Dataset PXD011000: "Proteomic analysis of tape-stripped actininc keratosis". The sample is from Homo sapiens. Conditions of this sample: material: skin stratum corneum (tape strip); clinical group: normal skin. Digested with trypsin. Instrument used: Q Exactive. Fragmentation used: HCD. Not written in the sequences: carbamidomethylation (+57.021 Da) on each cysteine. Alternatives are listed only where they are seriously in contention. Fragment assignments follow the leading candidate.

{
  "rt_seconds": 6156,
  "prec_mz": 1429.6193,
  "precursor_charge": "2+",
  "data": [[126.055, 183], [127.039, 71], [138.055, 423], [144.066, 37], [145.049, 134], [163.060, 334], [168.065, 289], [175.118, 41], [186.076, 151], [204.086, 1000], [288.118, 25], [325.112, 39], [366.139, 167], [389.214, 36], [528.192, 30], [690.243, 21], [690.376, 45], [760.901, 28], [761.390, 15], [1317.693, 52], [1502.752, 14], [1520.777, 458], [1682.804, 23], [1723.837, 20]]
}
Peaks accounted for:
175.118	y1
389.214	y3
690.376	y6
288.118	b3
138.055	oxonium HexNAc fragment
144.066	oxonium HexNAc fragment
168.065	oxonium HexNAc-2H2O
186.076	oxonium HexNAc-H2O
204.086	oxonium HexNAc
366.139	oxonium HexHexNAc
528.192	oxonium Hex2HexNAc
760.901	Y1²⁺
1317.693	Y0
1520.777	Y1
1723.837	Y2
Best candidate: TGEIN[Glycan:HexNAc2Hex7]ITSIVDR
Chance of being right: 90%
Also possible: n/a
Mods: an N-glycan of composition HexNAc2Hex7 on N5; Formula: C113H192N18O66; Intensity explained: 77%; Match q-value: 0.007; Species: Homo sapiens; Observed mass: 2857.224 Da